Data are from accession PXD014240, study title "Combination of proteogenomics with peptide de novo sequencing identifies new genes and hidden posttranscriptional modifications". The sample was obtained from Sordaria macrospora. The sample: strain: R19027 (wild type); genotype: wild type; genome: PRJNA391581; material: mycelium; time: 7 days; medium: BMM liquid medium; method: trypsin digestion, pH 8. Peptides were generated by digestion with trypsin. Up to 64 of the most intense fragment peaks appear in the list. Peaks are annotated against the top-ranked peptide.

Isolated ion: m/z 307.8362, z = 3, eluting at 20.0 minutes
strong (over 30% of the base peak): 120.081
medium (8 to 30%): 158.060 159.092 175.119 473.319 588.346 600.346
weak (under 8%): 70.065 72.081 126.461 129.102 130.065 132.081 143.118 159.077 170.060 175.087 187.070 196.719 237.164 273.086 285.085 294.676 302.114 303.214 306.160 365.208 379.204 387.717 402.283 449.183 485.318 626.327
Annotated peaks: 175.119: y1, 303.214: y2, 402.283: y3, 473.319: y4, 237.164: y4++, 588.346: y5, 294.676: y5++, 387.717: y6++, 449.183: b3, 379.204: y6-NH3++, 306.160: a2, 159.077: internal DA-CO, 187.070: internal DA, 302.114: internal WD, 72.081: immonium V, 120.081: immonium F, 159.092: immonium W
Peptide: FWDAVKR
Match probability: 0.99
Modified residues: none | Chemical formula: C44H64N12O10 | Backbone bonds with an ion: 6 of 6 | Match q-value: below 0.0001 | Source protein: TOG domain-containing protein (SMACR_00859, A0A8S9A486) | Residues: 1103-1109 | Taxon: Sordaria macrospora | Measured neutral mass: 920.487 Da | Order not fixed by the main ion series: none